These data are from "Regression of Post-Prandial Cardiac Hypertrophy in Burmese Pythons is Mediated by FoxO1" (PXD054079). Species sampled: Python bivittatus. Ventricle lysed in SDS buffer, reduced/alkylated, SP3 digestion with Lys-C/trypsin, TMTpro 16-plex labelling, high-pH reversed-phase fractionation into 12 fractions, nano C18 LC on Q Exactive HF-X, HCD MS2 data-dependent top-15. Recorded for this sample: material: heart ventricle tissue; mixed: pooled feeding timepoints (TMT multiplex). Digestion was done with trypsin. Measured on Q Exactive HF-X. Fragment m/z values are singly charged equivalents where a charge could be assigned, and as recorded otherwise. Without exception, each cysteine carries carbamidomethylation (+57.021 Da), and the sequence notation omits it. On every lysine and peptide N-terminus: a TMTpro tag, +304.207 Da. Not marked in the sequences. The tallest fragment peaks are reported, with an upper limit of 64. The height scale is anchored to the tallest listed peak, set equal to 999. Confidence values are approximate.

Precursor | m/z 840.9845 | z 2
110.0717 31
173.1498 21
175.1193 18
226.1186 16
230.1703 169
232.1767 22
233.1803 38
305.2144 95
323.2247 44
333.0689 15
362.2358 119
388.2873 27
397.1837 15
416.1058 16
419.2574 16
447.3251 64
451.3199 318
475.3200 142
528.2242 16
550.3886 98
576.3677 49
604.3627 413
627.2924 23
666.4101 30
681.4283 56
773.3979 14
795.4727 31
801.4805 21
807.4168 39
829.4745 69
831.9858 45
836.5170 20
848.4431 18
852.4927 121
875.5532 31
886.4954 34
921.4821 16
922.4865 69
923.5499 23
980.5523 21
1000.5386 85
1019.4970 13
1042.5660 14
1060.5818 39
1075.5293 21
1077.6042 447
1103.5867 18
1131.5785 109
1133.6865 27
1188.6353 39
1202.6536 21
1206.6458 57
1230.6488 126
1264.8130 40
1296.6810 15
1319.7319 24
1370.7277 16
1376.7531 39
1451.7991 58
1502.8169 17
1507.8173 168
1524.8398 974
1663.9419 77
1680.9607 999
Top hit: GIEPQGNMVK, firm
Mods: only the fixed ones | Chemical formula: C61[13C]14H127N15[15N]4O21S | Monoisotopic mass: 1679.9526 Da | Mass error: +1.1 ppm | Intensity explained: 63% | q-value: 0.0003 | From protein: Filamin-B isoform X1 (FLNB, A0A9F2NB81) | Protein positions: 263-272 | Taxon: Python bivittatus | Precursor neutral mass: 1679.954 Da
Peak labels:
110.0717 31 ?
173.1498 21 ?
175.1193 18 ?
226.1186 16 PQ internal
230.1703 169 ?
232.1767 22 ?
233.1803 38 ?
305.2144 95 tag ion
323.2247 44 ?
333.0689 15 ?
362.2358 119 b1
388.2873 27 ?
397.1837 15 PQGN internal
416.1058 16 ?
419.2574 16 ?
447.3251 64 a2
451.3199 318 y1
475.3200 142 b2
528.2242 16 PQGNM internal
550.3886 98 y2
576.3677 49 a3
604.3627 413 b3
627.2924 23 PQGNMV internal
666.4101 30 ?
681.4283 56 y3
773.3979 14 ?
795.4727 31 y4
801.4805 21 a5
807.4168 39 ?
829.4745 69 b5
831.9858 45 precursor-H2O++
836.5170 20 ?
848.4431 18 ?
852.4927 121 y5
875.5532 31 ?
886.4954 34 b6
921.4821 16 ?
922.4865 69 ?
923.5499 23 ?
980.5523 21 y6
1000.5386 85 b7
1019.4970 13 ?
1042.5660 14 ?
1060.5818 39 y7-NH3
1075.5293 21 ?
1077.6042 447 y7
1103.5867 18 a8
1131.5785 109 b8
1133.6865 27 ?
1188.6353 39 y8-H2O
1202.6536 21 a9
1206.6458 57 y8
1230.6488 126 b9
1264.8130 40 ?
1296.6810 15 ?
1319.7319 24 y9
1370.7277 16 ?
1376.7531 39 ?
1451.7991 58 ?
1502.8169 17 ?
1507.8173 168 ?
1524.8398 974 ?
1663.9419 77 ?
1680.9607 999 precursor